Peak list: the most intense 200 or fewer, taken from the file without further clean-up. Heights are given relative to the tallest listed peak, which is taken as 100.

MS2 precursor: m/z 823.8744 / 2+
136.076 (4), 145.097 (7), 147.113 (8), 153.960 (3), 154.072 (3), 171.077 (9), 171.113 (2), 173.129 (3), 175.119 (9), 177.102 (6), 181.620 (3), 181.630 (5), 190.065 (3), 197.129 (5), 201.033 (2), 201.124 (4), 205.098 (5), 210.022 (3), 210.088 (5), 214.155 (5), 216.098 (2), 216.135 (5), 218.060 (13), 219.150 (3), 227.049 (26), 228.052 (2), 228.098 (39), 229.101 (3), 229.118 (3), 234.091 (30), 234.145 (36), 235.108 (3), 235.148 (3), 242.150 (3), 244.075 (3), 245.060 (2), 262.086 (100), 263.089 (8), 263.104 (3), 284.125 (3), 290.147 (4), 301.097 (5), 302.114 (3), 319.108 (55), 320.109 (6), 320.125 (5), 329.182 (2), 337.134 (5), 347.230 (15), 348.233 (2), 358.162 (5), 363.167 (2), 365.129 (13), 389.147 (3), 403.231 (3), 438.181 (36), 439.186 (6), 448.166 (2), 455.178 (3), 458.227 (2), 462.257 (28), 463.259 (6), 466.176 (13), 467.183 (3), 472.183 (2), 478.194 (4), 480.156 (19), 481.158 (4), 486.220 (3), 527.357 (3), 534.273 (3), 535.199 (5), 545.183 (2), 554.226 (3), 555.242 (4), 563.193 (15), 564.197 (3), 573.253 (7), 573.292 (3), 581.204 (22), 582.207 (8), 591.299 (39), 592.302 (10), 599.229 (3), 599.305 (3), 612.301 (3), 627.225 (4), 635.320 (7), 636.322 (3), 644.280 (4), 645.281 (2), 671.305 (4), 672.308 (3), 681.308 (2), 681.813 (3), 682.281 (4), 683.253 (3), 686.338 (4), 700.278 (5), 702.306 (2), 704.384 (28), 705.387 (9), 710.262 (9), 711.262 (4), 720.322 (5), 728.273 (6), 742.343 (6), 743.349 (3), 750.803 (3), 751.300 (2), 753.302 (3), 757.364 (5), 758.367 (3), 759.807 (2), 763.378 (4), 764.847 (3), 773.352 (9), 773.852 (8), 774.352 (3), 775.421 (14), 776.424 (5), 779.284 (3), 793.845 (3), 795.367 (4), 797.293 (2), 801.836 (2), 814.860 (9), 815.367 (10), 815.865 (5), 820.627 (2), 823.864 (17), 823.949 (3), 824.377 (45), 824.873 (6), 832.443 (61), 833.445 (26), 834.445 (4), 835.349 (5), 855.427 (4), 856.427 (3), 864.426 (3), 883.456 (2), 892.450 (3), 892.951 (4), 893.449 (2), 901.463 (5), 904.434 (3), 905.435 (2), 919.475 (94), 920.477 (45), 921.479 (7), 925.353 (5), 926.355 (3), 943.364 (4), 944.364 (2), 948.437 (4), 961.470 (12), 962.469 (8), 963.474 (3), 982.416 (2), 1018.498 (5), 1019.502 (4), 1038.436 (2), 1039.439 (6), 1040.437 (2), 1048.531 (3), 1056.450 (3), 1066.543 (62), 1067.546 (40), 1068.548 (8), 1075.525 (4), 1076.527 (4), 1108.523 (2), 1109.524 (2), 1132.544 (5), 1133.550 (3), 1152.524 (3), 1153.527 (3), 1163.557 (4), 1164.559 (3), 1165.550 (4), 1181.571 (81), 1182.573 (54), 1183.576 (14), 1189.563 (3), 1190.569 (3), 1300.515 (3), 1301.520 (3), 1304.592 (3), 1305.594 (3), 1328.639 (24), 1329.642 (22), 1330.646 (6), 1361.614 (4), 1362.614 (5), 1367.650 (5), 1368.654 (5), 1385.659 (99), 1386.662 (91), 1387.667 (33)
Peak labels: {"147.11": "y1 +K", "234.15": "y2 +S", "347.23": "y3 +I", "462.26": "y4 +D", "591.30": "y5 +E", "704.38": "y6 +I", "775.42": "y7 +A", "832.44": "y8 +G", "919.48": "y9 +S", "1066.54": "y10 +F", "1181.57": "y11 +D", "1328.64": "y12 +F", "1385.66": "y13 +G", "773.35": "y14(2+) +C(+57.02)", "262.09": "b2 +TC(+57.02)", "319.11": "b3 +G", "466.18": "b4 +F", "581.20": "b5 +D", "728.27": "b6 +F", "943.36": "b9 +SGA", "1056.45": "b10 +I", "1300.52": "b12 +ED", "216.14": "y2-H2O", "573.29": "y5-H2O", "901.46": "y9-H2O", "1048.53": "y10-H2O", "1163.56": "y11-H2O", "1367.65": "y13-H2O", "244.08": "b2-H2O", "301.10": "b3-H2O", "448.17": "b4-H2O", "563.19": "b5-H2O", "710.26": "b6-H2O", "797.29": "b7-H2O", "925.35": "b9-H2O", "1038.44": "b10-H2O", "234.09": "a2", "438.18": "a4", "700.28": "a6", "815.37": "prec-NH3(2+)", "173.13": "int IS-CO", "177.10": "int GF-CO", "190.07": "int C(+57.02)G-CO", "201.12": "int IS", "205.10": "int GF", "216.10": "int SGA", "218.06": "int C(+57.02)G", "229.12": "int DI", "235.11": "int FS", "242.15": "int GAI", "263.10": "int FD", "320.13": "int GFD", "329.18": "int SGAI", "358.16": "int IED", "363.17": "int FSGA", "365.13": "int C(+57.02)GF", "480.16": "int C(+57.02)GFD", "235.15": "y2+i", "263.09": "b2+i", "320.11": "b3+i", "348.23": "y3+i", "439.19": "a4+i", "463.26": "y4+i", "467.18": "b4+i", "481.16": "int C(+57.02)GFD+i", "564.20": "b5-H2O+i", "582.21": "b5+i", "592.30": "y5+i", "705.39": "y6+i", "711.26": "b6-H2O+i", "773.85": "y14(2+)+i", "774.35": "y14(2+)+2i", "776.42": "y7+i", "815.87": "prec-NH3(2+)+i", "833.45": "y8+i", "834.45": "y8+2i", "920.48": "y9+i", "921.48": "y9+2i", "926.36": "b9-H2O+i", "944.36": "b9+i", "1067.55": "y10+i", "1068.55": "y10+2i", "1164.56": "y11-H2O+i", "1182.57": "y11+i", "1183.58": "y11+2i", "1301.52": "b12+i", "1329.64": "y12+i", "1330.65": "y12+2i", "1368.65": "y13-H2O+i", "1386.66": "y13+i", "1387.67": "y13+2i"}
Possible sequences:
#1 TC(+57.02)GFDFSGAIEDISK: 0.99
Modified residues: carbamidomethylation on C2; Theoretical neutral mass: 1645.7294 Da; Error: +2.9 ppm; Bond coverage: 14 of 14; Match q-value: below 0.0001; Measured neutral mass: 1645.734 Da; Order not shown by the fragments: none

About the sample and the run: Organism: Cricetulus griseus. Experimental condition: strain: CHO-K1GS (non-antibody producing); material: cell pellet; medium: CD FortiCHO with 4 mM L-glutamine; treatment: cycloheximide before harvest; dose: 100 µg/ml for 5 min; time: 96 h (exponential phase). Digest: trypsin. MS instrument: Orbitrap Eclipse | fragmentation: HCD.